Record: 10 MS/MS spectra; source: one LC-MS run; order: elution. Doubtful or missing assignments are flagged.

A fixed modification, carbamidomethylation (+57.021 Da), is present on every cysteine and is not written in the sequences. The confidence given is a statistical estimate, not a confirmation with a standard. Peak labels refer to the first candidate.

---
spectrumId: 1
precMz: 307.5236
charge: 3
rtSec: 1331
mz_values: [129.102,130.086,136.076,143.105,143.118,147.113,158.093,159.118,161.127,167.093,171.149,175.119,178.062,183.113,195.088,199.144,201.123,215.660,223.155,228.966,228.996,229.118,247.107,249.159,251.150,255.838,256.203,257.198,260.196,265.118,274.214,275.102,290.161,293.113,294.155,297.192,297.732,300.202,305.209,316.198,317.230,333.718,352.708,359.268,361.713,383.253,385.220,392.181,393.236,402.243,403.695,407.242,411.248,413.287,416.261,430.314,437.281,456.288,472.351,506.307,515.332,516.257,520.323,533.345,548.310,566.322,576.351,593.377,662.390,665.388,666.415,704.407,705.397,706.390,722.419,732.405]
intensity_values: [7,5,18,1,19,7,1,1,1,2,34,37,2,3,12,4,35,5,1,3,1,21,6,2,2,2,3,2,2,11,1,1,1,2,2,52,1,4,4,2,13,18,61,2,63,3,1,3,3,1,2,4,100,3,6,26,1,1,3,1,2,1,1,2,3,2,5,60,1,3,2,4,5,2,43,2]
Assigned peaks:
| m/z | ion |
|---|---|
| 136.076 | immonium Y |
| 158.093 | y1-NH3 |
| 159.118 | y2²⁺ |
| 171.149 | a2 |
| 175.119 | y1 |
| 199.144 | b2 |
| 201.123 | int VE-CO |
| 215.660 | y3²⁺ |
| 229.118 | int VE |
| 256.203 | int LK[Methyl] |
| 265.118 | int EY-CO |
| 275.102 | int EY-H2O |
| 293.113 | int EY |
| 297.192 | y4²⁺ |
| 300.202 | y2-NH3 |
| 317.230 | y2 |
| 352.708 | y5-H2O²⁺ |
| 361.713 | y5²⁺ |
| 392.181 | int VEY |
| 402.243 | y6-H2O²⁺ |
| 411.248 | y6²⁺ |
| 413.287 | y3-NH3 |
| 430.314 | y3 |
| 548.310 | int EYLK[Methyl] |
| 576.351 | y4-NH3 |
| 593.377 | y4 |
| 704.407 | y5-H2O |
| 705.397 | y5-NH3 |
| 722.419 | y5 |
Peptide call: VVEYLK[Methyl]R
P(correct): 0.90
Chemical formula: C43H73N11O11 | Order not fixed by the main ion series: none

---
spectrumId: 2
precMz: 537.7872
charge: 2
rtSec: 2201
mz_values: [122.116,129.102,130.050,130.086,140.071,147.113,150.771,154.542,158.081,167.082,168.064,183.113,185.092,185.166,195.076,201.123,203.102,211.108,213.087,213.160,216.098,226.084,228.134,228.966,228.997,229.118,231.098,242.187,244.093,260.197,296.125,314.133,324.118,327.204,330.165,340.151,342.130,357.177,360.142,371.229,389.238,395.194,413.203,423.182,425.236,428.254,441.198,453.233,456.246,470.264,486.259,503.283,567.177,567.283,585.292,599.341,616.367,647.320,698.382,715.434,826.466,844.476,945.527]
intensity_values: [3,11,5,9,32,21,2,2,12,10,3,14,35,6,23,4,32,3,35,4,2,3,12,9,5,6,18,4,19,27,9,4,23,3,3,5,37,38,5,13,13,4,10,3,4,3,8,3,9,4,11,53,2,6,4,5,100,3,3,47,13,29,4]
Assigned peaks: no ion series assigned
Peptide call: not identified

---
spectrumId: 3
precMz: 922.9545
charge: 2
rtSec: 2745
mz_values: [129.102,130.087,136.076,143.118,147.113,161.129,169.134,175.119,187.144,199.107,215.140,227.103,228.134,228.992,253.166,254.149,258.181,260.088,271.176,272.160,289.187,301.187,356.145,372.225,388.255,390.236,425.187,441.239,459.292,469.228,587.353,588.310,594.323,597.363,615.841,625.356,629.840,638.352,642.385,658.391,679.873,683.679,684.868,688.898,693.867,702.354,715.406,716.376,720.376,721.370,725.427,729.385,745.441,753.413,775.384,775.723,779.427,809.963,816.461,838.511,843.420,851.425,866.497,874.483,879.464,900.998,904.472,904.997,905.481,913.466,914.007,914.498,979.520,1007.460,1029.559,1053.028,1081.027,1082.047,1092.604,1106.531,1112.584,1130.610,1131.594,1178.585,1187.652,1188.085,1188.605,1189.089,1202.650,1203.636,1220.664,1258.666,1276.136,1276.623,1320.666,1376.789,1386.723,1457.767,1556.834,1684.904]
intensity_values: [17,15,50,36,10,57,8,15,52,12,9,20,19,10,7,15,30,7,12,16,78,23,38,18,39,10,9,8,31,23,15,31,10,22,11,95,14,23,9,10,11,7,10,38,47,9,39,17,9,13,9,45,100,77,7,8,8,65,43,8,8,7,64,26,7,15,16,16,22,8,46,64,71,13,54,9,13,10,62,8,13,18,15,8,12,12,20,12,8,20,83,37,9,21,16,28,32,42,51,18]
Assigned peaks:
| m/z | ion |
|---|---|
| 129.102 | y1-H2O |
| 130.087 | y1-NH3 |
| 136.076 | immonium Y |
| 147.113 | y1 |
| 425.187 | b3 |
| 720.376 | b6-H2O |
| 1007.460 | y9 |
| 1106.531 | y10 |
| 1320.666 | y12 |
Peptide call: NFYVTLVSQDGREGMK via the M+1 peak
P(correct): 0.60
Close rivals: another sequence or form 0.40

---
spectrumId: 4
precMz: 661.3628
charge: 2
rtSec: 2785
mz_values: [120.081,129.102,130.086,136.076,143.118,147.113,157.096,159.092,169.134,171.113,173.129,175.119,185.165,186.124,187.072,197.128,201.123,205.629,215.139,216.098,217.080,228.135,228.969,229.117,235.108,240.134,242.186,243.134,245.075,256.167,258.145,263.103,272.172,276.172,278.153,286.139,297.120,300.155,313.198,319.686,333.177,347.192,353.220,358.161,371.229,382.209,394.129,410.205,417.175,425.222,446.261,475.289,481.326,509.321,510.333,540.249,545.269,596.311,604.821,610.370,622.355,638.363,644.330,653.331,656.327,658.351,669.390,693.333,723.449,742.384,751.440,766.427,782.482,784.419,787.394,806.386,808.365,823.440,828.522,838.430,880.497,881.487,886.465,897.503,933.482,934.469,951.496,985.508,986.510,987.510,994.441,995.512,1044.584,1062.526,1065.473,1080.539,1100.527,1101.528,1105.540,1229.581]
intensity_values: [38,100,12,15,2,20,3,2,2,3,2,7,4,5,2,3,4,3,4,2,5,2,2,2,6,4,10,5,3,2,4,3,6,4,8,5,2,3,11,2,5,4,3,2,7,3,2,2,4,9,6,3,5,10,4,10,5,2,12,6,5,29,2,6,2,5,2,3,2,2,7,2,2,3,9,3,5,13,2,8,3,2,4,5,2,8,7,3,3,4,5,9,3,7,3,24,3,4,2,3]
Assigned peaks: no ion series assigned
Peptide call: none found

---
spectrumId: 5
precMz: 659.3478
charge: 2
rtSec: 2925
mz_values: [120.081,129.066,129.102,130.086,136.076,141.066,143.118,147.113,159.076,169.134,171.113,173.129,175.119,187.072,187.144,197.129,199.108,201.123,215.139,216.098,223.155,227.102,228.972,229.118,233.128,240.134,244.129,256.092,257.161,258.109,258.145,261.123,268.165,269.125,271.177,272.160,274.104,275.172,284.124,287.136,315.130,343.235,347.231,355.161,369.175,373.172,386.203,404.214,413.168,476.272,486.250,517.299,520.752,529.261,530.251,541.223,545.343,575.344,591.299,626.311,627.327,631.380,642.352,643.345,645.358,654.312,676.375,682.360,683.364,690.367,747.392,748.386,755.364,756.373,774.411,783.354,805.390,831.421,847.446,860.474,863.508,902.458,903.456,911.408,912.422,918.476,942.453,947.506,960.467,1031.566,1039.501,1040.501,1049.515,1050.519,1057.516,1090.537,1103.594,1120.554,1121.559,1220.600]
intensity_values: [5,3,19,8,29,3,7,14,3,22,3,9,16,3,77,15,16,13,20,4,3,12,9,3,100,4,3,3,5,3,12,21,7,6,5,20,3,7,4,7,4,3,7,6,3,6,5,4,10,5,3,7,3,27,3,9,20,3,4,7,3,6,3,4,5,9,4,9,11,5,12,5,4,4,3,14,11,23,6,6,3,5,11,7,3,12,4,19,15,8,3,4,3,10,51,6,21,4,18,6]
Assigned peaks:
| m/z | ion |
|---|---|
| 129.102 | y1-H2O |
| 130.086 | y1-NH3 |
| 141.066 | b2-H2O |
| 147.113 | y1 |
| 159.076 | b2 |
| 258.145 | y2-H2O |
| 269.125 | b3-H2O |
| 287.136 | b3 |
| 476.272 | y4 |
| 591.299 | y5 |
| 690.367 | y6 |
| 805.390 | y7 |
| 912.422 | b9-NH3 |
| 918.476 | y8 |
| 1031.566 | y9 |
Peptide call: ASQLLDVDSIEK
P(correct): 0.80
Close rivals: AQSLLDVDSIEK 0.10

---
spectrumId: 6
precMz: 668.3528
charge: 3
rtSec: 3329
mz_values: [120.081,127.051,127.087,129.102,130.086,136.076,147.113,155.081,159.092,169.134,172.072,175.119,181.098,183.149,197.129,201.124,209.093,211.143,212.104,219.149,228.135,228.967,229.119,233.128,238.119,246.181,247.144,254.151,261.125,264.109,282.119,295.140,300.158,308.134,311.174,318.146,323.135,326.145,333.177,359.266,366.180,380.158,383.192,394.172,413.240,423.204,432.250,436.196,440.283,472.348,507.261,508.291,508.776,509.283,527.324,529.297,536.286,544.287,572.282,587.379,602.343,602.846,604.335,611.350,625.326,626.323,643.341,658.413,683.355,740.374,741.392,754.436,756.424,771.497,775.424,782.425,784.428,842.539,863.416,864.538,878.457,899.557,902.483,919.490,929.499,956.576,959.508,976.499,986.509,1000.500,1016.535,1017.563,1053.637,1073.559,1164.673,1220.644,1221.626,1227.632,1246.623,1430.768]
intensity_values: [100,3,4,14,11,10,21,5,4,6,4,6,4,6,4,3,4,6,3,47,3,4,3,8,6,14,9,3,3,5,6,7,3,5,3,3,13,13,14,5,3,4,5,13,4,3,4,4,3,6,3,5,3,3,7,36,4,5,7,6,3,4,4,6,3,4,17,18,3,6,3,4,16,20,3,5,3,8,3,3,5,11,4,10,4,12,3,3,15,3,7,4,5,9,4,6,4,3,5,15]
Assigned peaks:
| m/z | ion |
|---|---|
| 120.081 | immonium F |
| 127.087 | int GP-CO |
| 129.102 | y1-H2O |
| 130.086 | y1-NH3 |
| 136.076 | immonium Y |
| 147.113 | y1 |
| 155.081 | int GP |
| 169.134 | int PV-CO |
| 183.149 | int PL-CO |
| 197.129 | int PV |
| 211.143 | int PL |
| 212.104 | int NP |
| 219.149 | a2 |
| 228.135 | int LN |
| 233.128 | int PY-CO |
| 247.144 | b2 |
| 254.151 | int PVG |
| 261.125 | int PY |
| 308.134 | int STH-H2O |
| 311.174 | int NPV |
| 318.146 | int GPY |
| 326.145 | int STH |
| 333.177 | y3 |
| 383.192 | int PVGE |
| 432.250 | y4 |
| 508.776 | y9²⁺ |
| 529.297 | y5 |
| 544.287 | a5 |
| 572.282 | b5 |
| 625.326 | y6-H2O |
| 643.341 | y6 |
| 756.424 | y7 |
| 782.425 | b7 |
| 878.457 | y16²⁺ |
| 919.490 | y8 |
| 986.509 | b9 |
| 1016.535 | y9 |
| 1073.559 | y10 |
| 1246.623 | b11 |
| 1430.768 | y13 |
Peptide call: FVSTHPLFGPYLNPVGEK via the M+1 peak
P(correct): 0.99
Chemical formula: C96H140N22O25 | Order not fixed by the main ion series: F1-V2, S3-H5, P6-L7, G16-E17

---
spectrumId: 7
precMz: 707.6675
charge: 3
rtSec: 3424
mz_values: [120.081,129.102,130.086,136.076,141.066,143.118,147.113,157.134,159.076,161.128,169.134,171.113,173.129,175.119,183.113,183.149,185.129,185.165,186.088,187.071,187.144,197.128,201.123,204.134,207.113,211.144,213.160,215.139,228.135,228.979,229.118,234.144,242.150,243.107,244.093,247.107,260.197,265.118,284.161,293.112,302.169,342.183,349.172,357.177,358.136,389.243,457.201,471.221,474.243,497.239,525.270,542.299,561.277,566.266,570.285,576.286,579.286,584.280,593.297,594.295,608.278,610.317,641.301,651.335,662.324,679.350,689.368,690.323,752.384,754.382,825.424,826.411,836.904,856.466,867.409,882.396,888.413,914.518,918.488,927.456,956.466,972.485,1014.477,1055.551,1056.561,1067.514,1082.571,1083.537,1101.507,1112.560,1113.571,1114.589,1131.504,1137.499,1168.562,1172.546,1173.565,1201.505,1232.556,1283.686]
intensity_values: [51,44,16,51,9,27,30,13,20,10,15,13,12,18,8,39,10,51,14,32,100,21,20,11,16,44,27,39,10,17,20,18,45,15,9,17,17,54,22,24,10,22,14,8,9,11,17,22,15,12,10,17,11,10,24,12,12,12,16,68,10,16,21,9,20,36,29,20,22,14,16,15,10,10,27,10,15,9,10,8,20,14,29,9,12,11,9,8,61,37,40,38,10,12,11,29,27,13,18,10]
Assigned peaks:
| m/z | ion |
|---|---|
| 129.102 | y1-H2O |
| 130.086 | y1-NH3 |
| 136.076 | immonium Y |
| 147.113 | y1 |
| 265.118 | a2 |
| 293.112 | b2 |
| 566.266 | y5-H2O |
| 584.280 | y5 |
| 641.301 | y6 |
| 754.382 | y7 |
| 825.424 | y8 |
| 956.466 | y9 |
| 1112.560 | y11 |
| 1113.571 | y11 isotope |
Peptide call: EYIDMN[Deamidated]AGIGVMALGHGNEK via the M+1 peak
P(correct): 0.75
Close rivals: EYIDMNAGIGVMALGHGNEK via the M+2 peak 0.15

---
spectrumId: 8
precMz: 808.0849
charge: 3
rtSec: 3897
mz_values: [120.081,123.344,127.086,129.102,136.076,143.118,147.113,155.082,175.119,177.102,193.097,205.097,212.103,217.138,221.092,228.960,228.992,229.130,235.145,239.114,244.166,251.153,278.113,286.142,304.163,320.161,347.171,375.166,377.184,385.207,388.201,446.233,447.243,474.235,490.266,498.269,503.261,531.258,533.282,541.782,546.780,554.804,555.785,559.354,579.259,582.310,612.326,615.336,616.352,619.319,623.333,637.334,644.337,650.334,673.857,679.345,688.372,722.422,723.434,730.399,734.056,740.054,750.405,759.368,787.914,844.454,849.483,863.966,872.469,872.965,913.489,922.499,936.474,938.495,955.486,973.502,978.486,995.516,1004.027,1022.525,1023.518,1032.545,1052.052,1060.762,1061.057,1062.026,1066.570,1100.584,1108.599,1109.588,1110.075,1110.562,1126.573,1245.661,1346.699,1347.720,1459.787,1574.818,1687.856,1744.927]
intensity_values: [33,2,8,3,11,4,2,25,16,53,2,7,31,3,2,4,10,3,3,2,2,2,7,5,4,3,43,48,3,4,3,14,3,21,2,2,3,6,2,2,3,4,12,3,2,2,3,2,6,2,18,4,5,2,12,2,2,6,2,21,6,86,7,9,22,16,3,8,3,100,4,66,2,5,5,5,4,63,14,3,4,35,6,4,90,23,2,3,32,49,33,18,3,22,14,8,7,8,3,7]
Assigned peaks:
| m/z | ion |
|---|---|
| 120.081 | immonium F |
| 127.086 | int PG-CO |
| 136.076 | immonium Y |
| 155.082 | int PG |
| 175.119 | y1 |
| 177.102 | a2 |
| 193.097 | int GY-CO |
| 205.097 | b2 |
| 212.103 | int PGG |
| 221.092 | int GY |
| 239.114 | int TH |
| 251.153 | int HL |
| 278.113 | int GGY |
| 286.142 | int GLD |
| 304.163 | y2 |
| 320.161 | int GYV |
| 375.166 | int PGGY |
| 377.184 | int GGYV |
| 385.207 | int VGLD |
| 474.235 | int PGGYV |
| 531.258 | int PGGYVG |
| 554.804 | y9²⁺ |
| 559.354 | y4 |
| 579.259 | b6 |
| 623.333 | y10²⁺ |
| 673.857 | y11²⁺ |
| 722.422 | y5 |
| 730.399 | y12²⁺ |
| 740.054 | y20³⁺ |
| 787.914 | y13²⁺ |
| 844.454 | y14²⁺ |
| 863.966 | y15-H2O²⁺ |
| 872.965 | y15²⁺ |
| 913.489 | y16-H2O²⁺ |
| 922.499 | y16²⁺ |
| 938.495 | y7 |
| 978.486 | y8-NH3 |
| 995.516 | y8 |
| 1004.027 | y17²⁺ |
| 1032.545 | y18²⁺ |
| 1052.052 | y19-H2O²⁺ |
| 1061.057 | y19²⁺ |
| 1100.584 | y20-H2O²⁺ |
| 1108.599 | y9 |
| 1109.588 | y20²⁺ |
| 1245.661 | y10 |
| 1346.699 | y11 |
| 1459.787 | y12 |
| 1574.818 | y13 |
| 1744.927 | y15 |
Peptide call: GFPGGYVGLDLTHLGESYIK[Methyl]ER
P(correct): 0.85
Close rivals: another sequence or form 0.15
Chemical formula: C111H168N28O33 | Order not fixed by the main ion series: G1-F2, E16-S17, I19-K20

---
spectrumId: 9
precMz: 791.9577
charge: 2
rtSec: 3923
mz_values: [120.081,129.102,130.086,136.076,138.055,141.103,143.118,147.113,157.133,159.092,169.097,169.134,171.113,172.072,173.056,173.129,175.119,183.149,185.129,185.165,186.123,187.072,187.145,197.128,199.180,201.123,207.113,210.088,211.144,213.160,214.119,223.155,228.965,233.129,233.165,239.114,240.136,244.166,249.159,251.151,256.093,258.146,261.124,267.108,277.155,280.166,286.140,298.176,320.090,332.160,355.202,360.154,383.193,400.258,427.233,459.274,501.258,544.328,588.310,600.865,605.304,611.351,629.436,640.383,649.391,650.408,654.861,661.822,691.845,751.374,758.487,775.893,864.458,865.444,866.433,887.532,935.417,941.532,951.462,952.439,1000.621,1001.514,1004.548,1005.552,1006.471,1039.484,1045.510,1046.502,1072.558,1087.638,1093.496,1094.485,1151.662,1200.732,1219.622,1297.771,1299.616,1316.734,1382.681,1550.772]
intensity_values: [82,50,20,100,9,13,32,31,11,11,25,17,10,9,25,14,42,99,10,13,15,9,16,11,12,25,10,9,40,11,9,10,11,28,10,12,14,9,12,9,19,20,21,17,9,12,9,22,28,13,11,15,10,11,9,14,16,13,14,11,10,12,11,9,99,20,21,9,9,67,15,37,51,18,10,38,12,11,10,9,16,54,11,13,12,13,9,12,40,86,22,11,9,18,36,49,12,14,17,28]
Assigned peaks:
| m/z | ion |
|---|---|
| 129.102 | y1-H2O |
| 130.086 | y1-NH3 |
| 147.113 | y1 |
| 173.056 | b2 |
| 258.146 | a3 |
| 280.166 | int PIS-H2O |
| 286.140 | b3 |
| 298.176 | int PIS |
| 383.193 | b4 |
| 544.328 | y9²⁺ |
| 600.865 | y10²⁺ |
| 629.436 | y5 |
| 640.383 | y11-H2O²⁺ |
| 649.391 | y11²⁺ |
| 758.487 | y6 |
| 1087.638 | y9 |
| 1200.732 | y10 |
| 1297.771 | y11 |
Peptide call: DGIPISIEELNK[Methyl]LK
P(correct): 0.85
Close rivals: another sequence or form 0.15
Chemical formula: C71H123N17O23 | Order not fixed by the main ion series: D1-G2, S6-E8, L10-L13

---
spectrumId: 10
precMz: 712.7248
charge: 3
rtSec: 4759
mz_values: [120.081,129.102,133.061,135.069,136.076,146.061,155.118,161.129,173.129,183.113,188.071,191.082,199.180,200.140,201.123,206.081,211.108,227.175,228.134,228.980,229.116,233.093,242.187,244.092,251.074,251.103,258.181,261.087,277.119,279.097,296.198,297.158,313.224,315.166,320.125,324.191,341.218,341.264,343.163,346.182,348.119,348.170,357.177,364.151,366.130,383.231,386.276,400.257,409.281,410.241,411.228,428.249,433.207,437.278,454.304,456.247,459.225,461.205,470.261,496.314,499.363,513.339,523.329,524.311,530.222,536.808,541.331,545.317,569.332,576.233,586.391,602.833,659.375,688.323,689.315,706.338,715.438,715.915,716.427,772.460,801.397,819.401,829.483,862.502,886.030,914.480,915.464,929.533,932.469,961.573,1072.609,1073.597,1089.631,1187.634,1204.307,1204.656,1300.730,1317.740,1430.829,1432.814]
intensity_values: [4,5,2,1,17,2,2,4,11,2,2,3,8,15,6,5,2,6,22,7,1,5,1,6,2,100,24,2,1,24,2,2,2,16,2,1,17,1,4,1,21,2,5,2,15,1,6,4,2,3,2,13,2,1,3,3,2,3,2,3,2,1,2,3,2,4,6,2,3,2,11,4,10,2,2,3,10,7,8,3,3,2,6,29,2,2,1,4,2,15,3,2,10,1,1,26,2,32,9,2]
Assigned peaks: no ion series assigned
Peptide call: not identified

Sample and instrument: Conditions of this sample: organism: Metallosphaera javensis; material: whole cells; treatment: none (host monoculture). The protease used was trypsin. Instrument used: Orbitrap Exploris 480. Fragmentation used: HCD.